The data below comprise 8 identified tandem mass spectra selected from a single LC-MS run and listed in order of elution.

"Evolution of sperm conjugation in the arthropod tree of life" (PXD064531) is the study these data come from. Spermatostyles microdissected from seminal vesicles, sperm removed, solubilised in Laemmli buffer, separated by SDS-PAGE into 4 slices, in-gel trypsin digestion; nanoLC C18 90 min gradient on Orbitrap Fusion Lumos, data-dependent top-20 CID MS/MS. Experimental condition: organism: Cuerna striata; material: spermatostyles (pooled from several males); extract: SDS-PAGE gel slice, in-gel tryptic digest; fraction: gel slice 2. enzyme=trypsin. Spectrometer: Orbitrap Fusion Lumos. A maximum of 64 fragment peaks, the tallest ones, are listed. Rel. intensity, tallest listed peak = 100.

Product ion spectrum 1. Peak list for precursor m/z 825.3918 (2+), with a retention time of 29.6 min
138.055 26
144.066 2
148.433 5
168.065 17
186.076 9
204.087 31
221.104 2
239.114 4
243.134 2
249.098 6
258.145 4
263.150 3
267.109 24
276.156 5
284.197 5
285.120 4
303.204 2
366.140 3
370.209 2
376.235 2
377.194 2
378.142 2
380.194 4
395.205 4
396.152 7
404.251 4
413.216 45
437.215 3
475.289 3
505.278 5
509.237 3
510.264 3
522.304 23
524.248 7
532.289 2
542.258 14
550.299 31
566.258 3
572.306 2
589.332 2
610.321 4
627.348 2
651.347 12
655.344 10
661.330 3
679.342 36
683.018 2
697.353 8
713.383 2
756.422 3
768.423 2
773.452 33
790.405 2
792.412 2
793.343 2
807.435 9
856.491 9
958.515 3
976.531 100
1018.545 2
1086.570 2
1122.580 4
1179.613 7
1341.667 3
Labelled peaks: y3 +GVK = 303.20; y4 +T = 404.25; y5 +A = 475.29; y6 +N = 589.33; b4 = 370.21; b7 +TGV = 627.35; y6-NH3 = 572.31; b6-H2O = 510.26; b7-NH3 = 610.32; oxonium HexNAc fragment = 138.06; oxonium HexNAc fragment = 144.07; oxonium HexNAc-2H2O = 168.07; oxonium HexNAc-H2O = 186.08; oxonium HexNAc = 204.09; oxonium HexHexNAc = 366.14; Y0 = 773.45; Y1 = 976.53; Y2 = 1179.61; Y3 = 1341.67; int TGV = 258.15
Interpretation: AIN(HexNAc2Hex2Fuc1)ATGVK 0.90
Elemental formula: C67H116N12O35; Bond coverage: 5 of 7; Protein: alkaline phosphatase (g.29762, A0A1B6H0F7)

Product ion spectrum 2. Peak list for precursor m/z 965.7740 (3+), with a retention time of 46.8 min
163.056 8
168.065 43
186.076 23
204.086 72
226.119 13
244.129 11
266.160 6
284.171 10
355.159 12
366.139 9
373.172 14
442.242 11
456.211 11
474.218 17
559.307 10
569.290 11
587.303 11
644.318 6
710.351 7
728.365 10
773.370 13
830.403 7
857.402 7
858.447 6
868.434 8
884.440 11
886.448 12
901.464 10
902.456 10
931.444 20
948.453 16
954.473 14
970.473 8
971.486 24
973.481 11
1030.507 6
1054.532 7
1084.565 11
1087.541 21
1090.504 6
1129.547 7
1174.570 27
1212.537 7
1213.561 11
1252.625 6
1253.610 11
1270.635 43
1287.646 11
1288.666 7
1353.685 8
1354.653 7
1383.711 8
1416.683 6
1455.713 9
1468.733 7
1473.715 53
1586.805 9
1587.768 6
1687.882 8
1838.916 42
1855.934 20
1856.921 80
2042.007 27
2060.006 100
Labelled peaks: y2 +HK = 284.17; y4 +GT = 442.24; y7 +TAN = 728.37; y10 +SGV = 971.49; y11 +L = 1084.57; y13 +GE = 1270.64; y14 +I = 1383.71; b2 +DK = 244.13; b3 +E = 373.17; b4 +T = 474.22; b5 +I = 587.30; b6 +G = 644.32; b7 +E = 773.37; b8 +L = 886.45; b9 +S = 973.48; b10 +G = 1030.51; y2-H2O = 266.16; y7-H2O = 710.35; y10-NH3 = 954.47; y13-H2O = 1252.63; y13-NH3 = 1253.61; b2-H2O = 226.12; b3-H2O = 355.16; b4-H2O = 456.21; b5-H2O = 569.29; b8-H2O = 868.43; a5 = 559.31; oxonium HexNAc-2H2O = 168.07; oxonium HexNAc-H2O = 186.08; oxonium HexNAc = 204.09; oxonium HexHexNAc = 366.14; Y0 = 1856.92; Y1 = 2060.01
Interpretation: DKETIGELSGVTANGTHK carrying about 1038 Da of N-glycan of unsettled composition 0.90

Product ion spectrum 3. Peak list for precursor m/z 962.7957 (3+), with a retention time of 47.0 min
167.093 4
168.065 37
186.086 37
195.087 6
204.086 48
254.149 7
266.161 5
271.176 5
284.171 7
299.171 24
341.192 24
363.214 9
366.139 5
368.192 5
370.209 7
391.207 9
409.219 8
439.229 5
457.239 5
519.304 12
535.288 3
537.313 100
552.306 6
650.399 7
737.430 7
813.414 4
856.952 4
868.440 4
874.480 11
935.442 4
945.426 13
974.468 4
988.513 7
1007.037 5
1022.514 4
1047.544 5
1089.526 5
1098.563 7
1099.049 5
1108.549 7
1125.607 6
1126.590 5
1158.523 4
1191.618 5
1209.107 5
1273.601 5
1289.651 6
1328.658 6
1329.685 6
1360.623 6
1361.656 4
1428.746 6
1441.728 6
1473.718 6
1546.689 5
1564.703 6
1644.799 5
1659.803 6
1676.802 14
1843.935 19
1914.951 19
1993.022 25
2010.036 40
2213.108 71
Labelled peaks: y2 +HK = 284.17; y3 +G = 341.19; y5 +PV = 537.31; y6 +I = 650.40; y7 +S = 737.43; y8 +H = 874.48; y9 +N = 988.51; y10 +H = 1125.61; b2 +AN = 186.09; b3 +I = 299.17; b4 +A = 370.21; b5 +S = 457.24; b10 = 1022.51; b14 = 1473.72; y2-H2O = 266.16; y10-NH3 = 1108.55; b5-H2O = 439.23; b6-H2O = 552.31; b9-NH3 = 868.44; a3 = 271.18; oxonium HexNAc-2H2O = 168.07; oxonium HexNAc = 204.09; oxonium HexHexNAc = 366.14; Y3++ = 1289.65; Y0 = 2010.04; Y1 = 2213.11; int GH-CO = 167.09; int GH = 195.09; int PVG = 254.15; int PVGH = 391.21
Interpretation: ANIASISEVHNHSIPVGHK carrying about 876 Da of N-glycan of unsettled composition 0.90

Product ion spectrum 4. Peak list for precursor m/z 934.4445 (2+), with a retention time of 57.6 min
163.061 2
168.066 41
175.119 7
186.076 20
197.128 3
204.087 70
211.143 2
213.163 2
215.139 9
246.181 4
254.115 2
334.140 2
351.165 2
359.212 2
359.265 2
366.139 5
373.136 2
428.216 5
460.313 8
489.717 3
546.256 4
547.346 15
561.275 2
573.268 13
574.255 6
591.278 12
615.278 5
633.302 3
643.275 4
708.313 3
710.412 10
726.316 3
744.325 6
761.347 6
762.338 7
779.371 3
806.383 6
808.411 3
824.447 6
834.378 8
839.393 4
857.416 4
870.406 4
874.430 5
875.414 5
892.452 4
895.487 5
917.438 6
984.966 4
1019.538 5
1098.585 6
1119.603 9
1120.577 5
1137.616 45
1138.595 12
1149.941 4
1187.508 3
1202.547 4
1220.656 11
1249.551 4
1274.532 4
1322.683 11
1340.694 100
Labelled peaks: y2 +VK = 246.18; y3 +I = 359.27; y4 +T = 460.31; y5 +S = 547.35; y6 +Y = 710.41; y7 +N = 824.45; y8 +A = 895.49; b4 = 428.22; b5 +Y = 591.28; b8 +STI = 892.45; b5-H2O = 573.27; b5-NH3 = 574.26; b7-H2O = 761.35; b7-NH3 = 762.34; b8-H2O = 874.43; b8-NH3 = 875.41; a2 = 215.14; oxonium HexNAc-2H2O = 168.07; oxonium HexNAc-H2O = 186.08; oxonium HexNAc = 204.09; oxonium HexHexNAc = 366.14; Y0 = 1137.62; Y1 = 1340.69
Interpretation: EIAN(HexNAc2Hex2)YSTIVK 0.90
Elemental formula: C79H130N14O37; Bond coverage: 7 of 9; Protein: Carboxypeptidase Q (g.36061, A0A1B6EJX9)

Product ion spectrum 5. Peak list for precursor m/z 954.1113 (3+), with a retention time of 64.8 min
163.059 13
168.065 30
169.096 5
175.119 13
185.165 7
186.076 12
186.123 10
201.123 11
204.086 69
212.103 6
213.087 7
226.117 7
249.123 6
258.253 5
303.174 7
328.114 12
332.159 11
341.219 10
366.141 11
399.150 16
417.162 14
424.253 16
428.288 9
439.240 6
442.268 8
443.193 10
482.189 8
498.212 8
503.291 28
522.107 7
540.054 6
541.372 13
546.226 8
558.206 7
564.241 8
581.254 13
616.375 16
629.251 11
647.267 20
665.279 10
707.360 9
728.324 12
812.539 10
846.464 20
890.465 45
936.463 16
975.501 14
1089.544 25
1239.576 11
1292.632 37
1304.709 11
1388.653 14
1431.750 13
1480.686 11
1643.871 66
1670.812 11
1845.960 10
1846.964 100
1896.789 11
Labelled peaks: y1 +R = 175.12; y2 +Q = 303.17; y4 +SI = 503.29; y5 +I = 616.38; y7 +TE = 846.46; y8 +E = 975.50; y9 +N = 1089.54; y12 +QTI = 1431.75; b3 +IVQ = 341.22; b4 +T = 442.27; y12-H2O++ = 707.36; b4-H2O = 424.25; a2 = 185.17; oxonium HexNAc-2H2O = 168.07; oxonium HexNAc-H2O = 186.08; oxonium HexNAc = 204.09; oxonium HexHexNAc = 366.14; Y0 = 1643.87; Y1 = 1846.96; int IS = 201.12
Interpretation: IVQTIN(HexNAc2Hex5)ETEISIQR 0.90
Elemental formula: C116H198N22O60; Bond coverage: 10 of 13

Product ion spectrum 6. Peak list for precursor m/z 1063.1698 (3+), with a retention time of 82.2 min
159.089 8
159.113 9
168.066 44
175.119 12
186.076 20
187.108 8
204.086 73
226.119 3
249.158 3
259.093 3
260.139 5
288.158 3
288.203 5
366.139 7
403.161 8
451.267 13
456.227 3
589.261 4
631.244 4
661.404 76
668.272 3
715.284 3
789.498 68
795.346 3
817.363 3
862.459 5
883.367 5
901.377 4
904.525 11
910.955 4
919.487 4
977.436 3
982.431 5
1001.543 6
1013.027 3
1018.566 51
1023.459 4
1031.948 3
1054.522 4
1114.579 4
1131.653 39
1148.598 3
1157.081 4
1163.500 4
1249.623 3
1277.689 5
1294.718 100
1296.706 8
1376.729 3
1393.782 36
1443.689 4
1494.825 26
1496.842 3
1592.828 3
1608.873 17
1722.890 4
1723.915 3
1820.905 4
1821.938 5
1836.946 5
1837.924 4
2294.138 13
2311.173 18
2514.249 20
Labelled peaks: y1 +R = 175.12; y2 +I = 288.20; y3 +Y = 451.27; y5 +PI = 661.40; y6 +K = 789.50; y7 +D = 904.53; y8 +N = 1018.57; y9 +I = 1131.65; y10 +Y = 1294.72; y11 +V = 1393.78; y12 +T = 1494.83; y13 +N = 1608.87; b2 +SV = 187.11; b3 +T = 288.16; b5 +WD = 589.26; y8-NH3 = 1001.54; y10-NH3 = 1277.69; y15-NH3 = 1820.91; y15-NH3++ = 910.96; y17-NH3++ = 1054.52; b4-H2O = 456.23; b8-NH3 = 901.38; b10-NH3 = 1163.50; a2 = 159.11; oxonium HexNAc-2H2O = 168.07; oxonium HexNAc-H2O = 186.08; oxonium HexNAc = 204.09; oxonium HexHexNAc = 366.14; Y0 = 2311.17; Y1 = 2514.25; int TWD = 403.16
Interpretation: SVTWDNNTVYINDKPIYIR, glycosylated (about 876 Da of glycan, composition uncertain) 0.90

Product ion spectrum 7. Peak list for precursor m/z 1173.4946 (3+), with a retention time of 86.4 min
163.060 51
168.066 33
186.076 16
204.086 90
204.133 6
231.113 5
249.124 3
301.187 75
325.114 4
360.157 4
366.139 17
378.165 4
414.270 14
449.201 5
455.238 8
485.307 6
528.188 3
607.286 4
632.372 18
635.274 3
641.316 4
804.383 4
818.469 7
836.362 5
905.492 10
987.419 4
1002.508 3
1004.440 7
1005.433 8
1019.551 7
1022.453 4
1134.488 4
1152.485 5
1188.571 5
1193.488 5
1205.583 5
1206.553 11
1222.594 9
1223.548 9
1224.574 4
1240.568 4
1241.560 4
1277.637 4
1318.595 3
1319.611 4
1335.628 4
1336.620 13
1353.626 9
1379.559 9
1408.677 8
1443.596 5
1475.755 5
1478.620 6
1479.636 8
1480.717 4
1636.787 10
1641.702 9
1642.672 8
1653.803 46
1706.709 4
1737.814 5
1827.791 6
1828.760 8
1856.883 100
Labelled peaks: y2 +GK = 204.13; y3 +P = 301.19; y4 +L = 414.27; y5 +A = 485.31; y6 +F = 632.37; y8 +SV = 818.47; y9 +S = 905.49; y10 +N = 1019.55; b2 +FT = 249.12; b3 +E = 378.17; b4 +A = 449.20; b5 +W = 635.27; b7 +NS = 836.36; b9 +SV = 1022.45; b11 +FA = 1240.57; b12 +L = 1353.63; y10-NH3 = 1002.51; b2-H2O = 231.11; b3-H2O = 360.16; b9-H2O = 1004.44; b9-NH3 = 1005.43; b10-NH3 = 1152.49; b11-NH3 = 1223.55; b12-H2O = 1335.63; b12-NH3 = 1336.62; a5 = 607.29; oxonium HexNAc-2H2O = 168.07; oxonium HexNAc-H2O = 186.08; oxonium HexNAc = 204.09; oxonium HexHexNAc = 366.14; oxonium Hex2HexNAc = 528.19; Y0 = 1653.80; Y1 = 1856.88
Interpretation: FTEAWN(HexNAc2Hex9)SSVFALPGK 0.90
Elemental formula: C148H228N20O77; Bond coverage: 11 of 14; Protein: Polycystin domain-containing protein (g.19943, A0A1B6GVF8)

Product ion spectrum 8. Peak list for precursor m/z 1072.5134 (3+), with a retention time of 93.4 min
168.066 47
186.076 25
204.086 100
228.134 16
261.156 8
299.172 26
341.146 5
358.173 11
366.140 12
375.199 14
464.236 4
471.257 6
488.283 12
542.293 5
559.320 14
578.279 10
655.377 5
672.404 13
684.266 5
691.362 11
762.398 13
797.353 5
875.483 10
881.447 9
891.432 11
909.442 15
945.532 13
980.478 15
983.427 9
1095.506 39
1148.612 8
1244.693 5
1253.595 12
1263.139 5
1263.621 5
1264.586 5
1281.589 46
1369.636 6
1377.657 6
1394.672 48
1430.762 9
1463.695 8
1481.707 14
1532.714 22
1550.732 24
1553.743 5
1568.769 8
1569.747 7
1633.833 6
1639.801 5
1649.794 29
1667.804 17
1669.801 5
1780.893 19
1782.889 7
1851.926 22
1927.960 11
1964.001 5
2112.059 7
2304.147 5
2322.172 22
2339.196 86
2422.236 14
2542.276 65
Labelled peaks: y2 +NK = 261.16; y3 +N = 375.20; y4 +L = 488.28; y5 +A = 559.32; y6 +L = 672.40; y9 +SSV = 945.53; y11 +WI = 1244.69; y13 +AD = 1430.76; y18 = 1927.96; y20 +AL = 2112.06; b2 +LN = 228.13; b3 +A = 299.17; b9 = 909.44; b10 +A = 980.48; b11 +D = 1095.51; b12 +W = 1281.59; b13 +I = 1394.67; b14 +S = 1481.71; b16 +SV = 1667.80; b17 +L = 1780.89; b18 +A = 1851.93; y3-NH3 = 358.17; y4-NH3 = 471.26; y5-NH3 = 542.29; y6-NH3 = 655.38; b9-H2O = 891.43; b13-NH3 = 1377.66; b14-H2O = 1463.70; b15-H2O = 1550.73; b16-H2O = 1649.79; a9 = 881.45; a12 = 1253.60; a16 = 1639.80; oxonium HexNAc-2H2O = 168.07; oxonium HexNAc-H2O = 186.08; oxonium HexNAc = 204.09; oxonium HexHexNAc = 366.14; Y0 = 2339.20; Y1 = 2542.28
Interpretation: LNALGESSHADWISSVLALNNK, glycosylated (about 876 Da of glycan, composition uncertain) 0.90